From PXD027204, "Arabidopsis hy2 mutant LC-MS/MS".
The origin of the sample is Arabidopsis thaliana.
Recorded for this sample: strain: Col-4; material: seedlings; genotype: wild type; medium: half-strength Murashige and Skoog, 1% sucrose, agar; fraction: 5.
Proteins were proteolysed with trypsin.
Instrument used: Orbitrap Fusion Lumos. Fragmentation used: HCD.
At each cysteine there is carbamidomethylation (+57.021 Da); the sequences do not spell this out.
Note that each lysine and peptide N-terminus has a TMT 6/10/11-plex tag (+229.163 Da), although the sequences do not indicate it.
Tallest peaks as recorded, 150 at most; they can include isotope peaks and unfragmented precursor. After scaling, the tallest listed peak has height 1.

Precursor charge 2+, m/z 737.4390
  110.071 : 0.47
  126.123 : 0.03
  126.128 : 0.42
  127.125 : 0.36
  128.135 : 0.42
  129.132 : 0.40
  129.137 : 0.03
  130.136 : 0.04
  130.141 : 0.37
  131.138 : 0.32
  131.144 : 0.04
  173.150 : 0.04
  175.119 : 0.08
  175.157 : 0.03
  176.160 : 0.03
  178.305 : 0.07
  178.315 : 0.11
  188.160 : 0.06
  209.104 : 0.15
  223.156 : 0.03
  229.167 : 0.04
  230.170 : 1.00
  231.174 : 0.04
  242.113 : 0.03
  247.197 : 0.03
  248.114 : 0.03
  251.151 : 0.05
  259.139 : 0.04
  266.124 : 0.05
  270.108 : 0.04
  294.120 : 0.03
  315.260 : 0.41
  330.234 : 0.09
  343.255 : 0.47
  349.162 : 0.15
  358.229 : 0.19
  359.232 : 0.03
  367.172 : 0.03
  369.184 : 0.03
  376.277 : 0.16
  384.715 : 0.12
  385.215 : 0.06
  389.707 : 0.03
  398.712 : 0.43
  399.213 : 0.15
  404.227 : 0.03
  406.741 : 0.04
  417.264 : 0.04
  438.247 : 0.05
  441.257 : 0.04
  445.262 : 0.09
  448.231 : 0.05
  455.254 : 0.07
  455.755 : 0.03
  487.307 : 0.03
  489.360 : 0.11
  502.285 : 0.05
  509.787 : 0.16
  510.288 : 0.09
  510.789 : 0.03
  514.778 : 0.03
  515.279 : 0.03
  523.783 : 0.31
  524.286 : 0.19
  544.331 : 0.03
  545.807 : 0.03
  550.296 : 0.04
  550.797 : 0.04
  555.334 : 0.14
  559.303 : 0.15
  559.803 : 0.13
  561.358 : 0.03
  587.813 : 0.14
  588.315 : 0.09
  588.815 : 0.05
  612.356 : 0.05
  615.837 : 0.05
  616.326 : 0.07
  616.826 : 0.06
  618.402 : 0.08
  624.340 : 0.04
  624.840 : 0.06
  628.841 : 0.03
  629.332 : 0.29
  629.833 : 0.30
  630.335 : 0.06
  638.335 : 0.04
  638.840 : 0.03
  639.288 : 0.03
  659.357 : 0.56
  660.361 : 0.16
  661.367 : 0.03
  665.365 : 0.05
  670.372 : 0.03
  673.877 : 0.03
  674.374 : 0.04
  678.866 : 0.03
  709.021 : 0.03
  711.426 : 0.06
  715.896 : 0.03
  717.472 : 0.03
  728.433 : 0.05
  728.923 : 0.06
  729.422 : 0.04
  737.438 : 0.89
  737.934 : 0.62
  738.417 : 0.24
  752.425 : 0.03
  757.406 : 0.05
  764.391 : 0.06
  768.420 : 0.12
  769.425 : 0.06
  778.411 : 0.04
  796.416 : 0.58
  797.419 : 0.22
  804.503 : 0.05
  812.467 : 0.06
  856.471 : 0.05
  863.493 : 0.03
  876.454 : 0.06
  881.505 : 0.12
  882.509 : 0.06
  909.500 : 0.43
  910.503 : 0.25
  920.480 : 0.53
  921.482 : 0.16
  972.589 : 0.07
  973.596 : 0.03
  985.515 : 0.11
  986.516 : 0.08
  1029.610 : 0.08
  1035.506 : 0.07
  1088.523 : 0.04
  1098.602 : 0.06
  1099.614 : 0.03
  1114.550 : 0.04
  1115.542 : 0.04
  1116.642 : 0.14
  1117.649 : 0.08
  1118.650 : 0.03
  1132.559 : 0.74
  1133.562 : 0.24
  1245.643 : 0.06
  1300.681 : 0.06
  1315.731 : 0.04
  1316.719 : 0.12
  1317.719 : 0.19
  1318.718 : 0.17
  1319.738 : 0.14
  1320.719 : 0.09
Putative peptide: QSGPASVEIK (prob. 90%)
Modifications: only the fixed ones | Error: +2.0 ppm | Intensity explained: 35% | Bond coverage: 8 of 9 | Observed mass: 1472.863 Da
Explained peaks: 376.277 [y1]; 489.360 [y2]; 618.402 [y3]; 717.472 [y4]; 804.503 [y5]; 972.589 [y7]; 1029.610 [y8]; 1116.642 [y9]; 358.229 [b1]; 445.262 [b2]; 502.285 [b3]; 670.372 [b5]; 757.406 [b6]; 856.471 [b7]; 985.515 [b8]; 1098.602 [b9]; 330.234 [a1]; 417.264 [a2]; 728.433 [p-18^2+]; 728.923 [p-17^2+]; 737.438 [p^2+]; 230.170 [tag ion]; 126.123 [reporter ion]; 126.128 [reporter ion]; 127.125 [reporter ion]; 128.135 [reporter ion]; 129.132 [reporter ion]; 129.137 [reporter ion]; 130.136 [reporter ion]; 130.141 [reporter ion]; 131.138 [reporter ion]; 131.144 [reporter ion]; 231.174 [tag ion isotope]; 359.232 [b1 isotope]; 729.422 [p-17^2+ isotope]; 737.934 [p^2+ isotope]; 973.596 [y7 isotope]; 986.516 [b8 isotope]; 1099.614 [b9 isotope]; 1117.649 [y9 isotope]; 1118.650 [y9 2nd isotope]